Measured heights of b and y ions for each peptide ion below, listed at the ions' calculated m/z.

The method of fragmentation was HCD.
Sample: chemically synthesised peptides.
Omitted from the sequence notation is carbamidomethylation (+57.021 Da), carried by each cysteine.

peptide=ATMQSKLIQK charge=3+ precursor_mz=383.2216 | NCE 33
147.113  1000 <y1>
173.092  174 <b2>
275.171  270 <y2>
388.255  241 <y3>
488.286  194 <y8 2+>
501.340  207 <y4>
629.434  147 <y5>
716.466  581 <y6>
844.525  264 <y7>
975.566  63 <y8>

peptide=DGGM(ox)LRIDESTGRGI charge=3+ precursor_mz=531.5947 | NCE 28
132.102  52 <y1>
173.056  264 <b2>
189.123  37 <y2>
230.077  252 <b3>
252.150  102 <y5 2+>
295.666  97 <y6 2+>
323.652  167 <b6 2+>
345.224  13 <y3>
360.188  29 <y7 2+>
377.113  221 <b4>
380.195  58 <b7 2+>
402.246  480 <y4>
437.708  154 <b8 2+>
474.243  74 <y9 2+>
490.197  44 <b5>
502.229  135 <b9 2+>
503.294  545 <y5>
545.745  49 <b10 2+>
552.294  607 <y10 2+>
590.326  673 <y6>
596.269  11 <b11 2+>
608.836  1000 <y11 2+>
646.298  152 <b6>
682.354  399 <y12 2+>
702.830  17 <b13 2+>
710.864  738 <y13 2+>
719.368  303 <y7>
739.375  173 <y14 2+>
759.382  69 <b7>
834.395  199 <y8>
874.409  92 <b8>
947.479  68 <y9>
1003.451  60 <b9>
1090.483  14 <b10>

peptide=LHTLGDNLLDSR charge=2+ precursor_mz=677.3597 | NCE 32
175.119  37 <y1>
251.150  1000 <b2>
262.151  560 <y2>
352.198  212 <b3>
377.178  35 <y3>
465.282  15 <b4>
490.262  22 <y4>
522.303  11 <b5>
590.304  7 <b11 2+>
620.818  180 <y11 2+>
637.330  17 <b6>
717.389  172 <y6>
751.373  11 <b7>
832.416  54 <y7>
864.457  16 <b8>
889.437  311 <y8>
1002.521  312 <y9>
1092.568  28 <b10>
1103.569  744 <y10>
1240.628  7 <y11>

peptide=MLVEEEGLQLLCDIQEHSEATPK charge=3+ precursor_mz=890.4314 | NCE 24
147.113  6 <y1>
244.166  170 <y2>
245.132  1000 <b2>
344.200  311 <b3>
345.213  44 <y3>
385.196  7 <y7 2+>
416.250  30 <y4>
449.717  5 <y8 2+>
473.243  141 <b4>
513.746  18 <y9 2+>
545.293  15 <y5>
570.288  34 <y10 2+>
602.285  99 <b5>
627.802  33 <y11 2+>
632.325  40 <y6>
707.817  144 <y12 2+>
731.328  92 <b6>
764.359  204 <y13 2+>
769.384  47 <y7>
788.349  44 <b7>
820.901  224 <y14 2+>
884.930  285 <y15 2+>
898.427  49 <y8>
901.434  49 <b8>
941.472  137 <y16 2+>
969.983  623 <y17 2+>
1019.485  5 <b17 2+>
1026.485  107 <y9>
1029.492  33 <b9>
1034.504  414 <y18 2+>
1099.026  479 <y19 2+>
1139.569  36 <y10>
1142.576  38 <b10>
1163.041  5 <b20 2+>
1163.547  799 <y20 2+>
1213.081  663 <y21 2+>
1213.564  920 <b21 2+>
1254.596  31 <y11>
1269.623  56 <y22 2+>
1414.627  77 <y12>
1527.711  45 <y13>
1640.795  24 <y14>
1768.853  6 <y15>

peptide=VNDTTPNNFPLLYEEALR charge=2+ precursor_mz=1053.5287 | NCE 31
214.119  94 <b2>
288.203  26 <y2>
329.146  138 <b3>
359.240  80 <y3>
430.193  55 <b4>
488.283  88 <y4>
531.241  23 <b5>
552.308  15 <y9 2+>
617.325  120 <y5>
625.843  17 <y10 2+>
628.294  6 <b6>
742.337  7 <b7>
780.389  251 <y6>
788.412  96 <y13 2+>
838.936  22 <y14 2+>
893.473  121 <y7>
1003.448  20 <b9>
1006.557  55 <y8>
1103.609  1000 <y9>
1250.678  208 <y10>
1326.669  6 <b12>
1364.721  129 <y11>
1478.764  64 <y12>
1489.732  40 <b13>
1575.817  817 <y13>
1676.864  53 <y14>
1777.912  15 <y15>
1892.939  12 <y16>

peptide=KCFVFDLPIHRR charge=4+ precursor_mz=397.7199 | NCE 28
175.119  73 <y1>
226.810  25 <y5 3+>
234.643  22 <y3 2+>
264.505  9 <y6 3+>
289.133  43 <b2>
291.185  20 <y4 2+>
339.712  656 <y5 2+>
341.673  4 <b5 2+>
351.870  62 <y8 3+>
396.254  821 <y6 2+>
436.201  210 <b3>
453.767  1000 <y7 2+>
468.279  21 <y3>
527.301  680 <y8 2+>
535.270  348 <b4>
576.835  13 <y9 2+>
581.363  8 <y4>
678.416  16 <y5>
682.338  12 <b5>
797.365  93 <b6>

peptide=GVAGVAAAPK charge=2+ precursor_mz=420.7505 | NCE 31
147.113  141 <y1>
157.097  526 <b2>
228.134  181 <b3>
244.166  598 <y2>
278.676  52 <y6 2+>
285.156  108 <b4>
315.203  153 <y3>
386.240  117 <y4>
457.277  357 <y5>
556.345  115 <y6>
613.367  468 <y7>
684.404  1000 <y8>

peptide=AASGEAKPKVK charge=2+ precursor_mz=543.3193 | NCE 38
143.081  527 <b2>
147.113  511 <y1>
230.114  100 <b3>
246.181  223 <y2>
287.135  34 <b4>
335.734  46 <y6 2+>
374.276  43 <y3>
400.255  42 <y7 2+>
416.178  104 <b5>
428.766  225 <y8 2+>
470.267  31 <b10 2+>
471.329  1000 <y4>
472.282  499 <y9 2+>
487.215  59 <b6>
507.801  213 <y10 2+>
599.424  174 <y5>
615.310  34 <b7>
670.461  335 <y6>
799.504  107 <y7>
840.457  43 <b9>
856.525  252 <y8>
939.526  38 <b10>
943.557  413 <y9>
1014.594  34 <y10>

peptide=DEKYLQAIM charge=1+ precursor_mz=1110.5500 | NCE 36
150.058  54 <y1>
245.077  102 <b2>
263.142  65 <y2>
373.172  382 <b3>
462.238  59 <y4>
536.235  1000 <b4>
649.319  482 <b5>
777.378  163 <b6>
848.415  247 <b7>
866.480  48 <y7>
961.499  106 <b8>

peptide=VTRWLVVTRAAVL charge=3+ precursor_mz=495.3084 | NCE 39
132.102  728 <y1>
201.123  137 <b2>
231.170  115 <y2>
315.700  34 <y6 2+>
357.224  547 <b3>
378.232  40 <b6 2+>
471.311  195 <y9 2+>
543.304  296 <b4>
556.340  728 <b9 2+>
591.859  372 <b10 2+>
627.378  688 <b11 2+>
630.393  674 <y6>
642.401  75 <y11 2+>
656.388  792 <b5>
676.912  96 <b12 2+>
692.925  195 <y12 2+>
729.462  1000 <y7>
755.456  383 <b6>
828.530  258 <y8>
854.525  110 <b7>
941.614  32 <y9>
955.572  28 <b8>
1127.693  28 <y10>
1253.748  45 <b11>

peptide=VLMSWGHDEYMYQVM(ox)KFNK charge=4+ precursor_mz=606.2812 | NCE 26
147.113  30 <y1>
213.160  277 <b2>
261.156  33 <y2>
344.200  7 <b3>
391.715  16 <y6 2+>
408.224  9 <y3>
431.232  5 <b4>
536.319  9 <y4>
537.276  34 <y8 2+>
602.604  31 <y14 3+>
602.796  24 <y9 2+>
664.631  100 <y15 3+>
672.300  34 <b16 3+>
683.354  46 <y5>
693.641  254 <y16 3+>
737.322  1000 <y17 3+>
775.016  248 <y18 3+>
782.423  54 <y6>
806.363  25 <y12 2+>
874.892  50 <y13 2+>
903.403  113 <y14 2+>
910.482  34 <y7>
996.443  43 <y15 2+>
1007.947  7 <b16 2+>
1039.959  68 <y16 2+>
1073.545  16 <y8>

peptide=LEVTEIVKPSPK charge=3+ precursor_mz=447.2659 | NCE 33
147.113  321 <y1>
214.629  12 <y4 2+>
243.134  933 <b2>
244.166  801 <y2>
278.676  25 <y5 2+>
328.211  12 <y6 2+>
331.198  96 <y3>
342.202  73 <b3>
384.753  162 <y7 2+>
428.250  1000 <y4>
443.250  230 <b4>
449.274  217 <y8 2+>
499.798  781 <y9 2+>
505.300  18 <b9 2+>
549.332  356 <y10 2+>
556.345  594 <y5>
572.293  63 <b5>
613.853  125 <y11 2+>
655.414  877 <y6>
685.377  13 <b6>
768.498  600 <y7>
897.540  500 <y8>
998.588  370 <y9>
1009.593  9 <b9>